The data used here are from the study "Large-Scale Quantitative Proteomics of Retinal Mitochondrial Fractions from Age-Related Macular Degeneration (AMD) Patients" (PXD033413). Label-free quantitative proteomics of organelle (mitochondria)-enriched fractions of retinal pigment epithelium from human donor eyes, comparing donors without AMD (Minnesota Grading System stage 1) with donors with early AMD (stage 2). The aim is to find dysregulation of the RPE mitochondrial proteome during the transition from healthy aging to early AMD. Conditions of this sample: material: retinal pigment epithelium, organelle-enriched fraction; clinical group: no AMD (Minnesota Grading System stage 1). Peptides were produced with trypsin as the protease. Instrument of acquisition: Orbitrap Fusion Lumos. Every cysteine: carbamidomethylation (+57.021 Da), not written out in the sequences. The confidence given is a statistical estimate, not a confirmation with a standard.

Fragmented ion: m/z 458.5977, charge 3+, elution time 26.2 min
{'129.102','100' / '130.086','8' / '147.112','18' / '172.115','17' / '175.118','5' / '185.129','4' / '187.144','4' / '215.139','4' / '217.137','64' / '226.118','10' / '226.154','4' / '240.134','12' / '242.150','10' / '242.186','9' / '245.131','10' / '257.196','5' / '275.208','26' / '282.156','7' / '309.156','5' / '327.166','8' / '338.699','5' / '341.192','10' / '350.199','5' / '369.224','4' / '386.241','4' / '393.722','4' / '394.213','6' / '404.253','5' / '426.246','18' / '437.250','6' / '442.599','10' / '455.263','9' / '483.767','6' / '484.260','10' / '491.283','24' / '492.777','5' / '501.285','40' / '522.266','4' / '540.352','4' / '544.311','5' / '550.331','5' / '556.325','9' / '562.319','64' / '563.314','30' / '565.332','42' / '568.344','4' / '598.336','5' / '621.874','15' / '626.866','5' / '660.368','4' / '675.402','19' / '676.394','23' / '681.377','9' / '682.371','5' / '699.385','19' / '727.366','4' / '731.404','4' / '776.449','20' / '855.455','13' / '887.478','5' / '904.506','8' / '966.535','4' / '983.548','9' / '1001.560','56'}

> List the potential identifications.
MIKPQTLASEKK
P(correct): 99%

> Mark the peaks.
y1 147.112, y2 275.208, y3 404.253, y4 491.283, y5 562.319, y6 675.402, y7 776.449, y8 904.506, y9 1001.560, y9++ 501.285, y10++ 565.332, y11++ 621.874, b2 245.131, b5 598.336, b6 699.385, b6++ 350.199, y1-H2O 129.102, y1-NH3 130.086, y2-H2O 257.196, y3-H2O 386.241, y5-H2O 544.311, y8-NH3 887.478, y9-H2O 983.548, y10-H2O++ 556.325, b6-H2O 681.377, b6-H2O++ 341.192, a2 217.137, internal LA 185.129, internal TL-CO 187.144, internal TL 215.139, internal PQ 226.118, internal KP 226.154, internal IK 242.186, internal PQT-H2O 309.156, internal PQT 327.166, internal KPQT 455.263

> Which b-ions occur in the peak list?
b2, b5 and b6.

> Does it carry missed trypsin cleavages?
1, located after K11.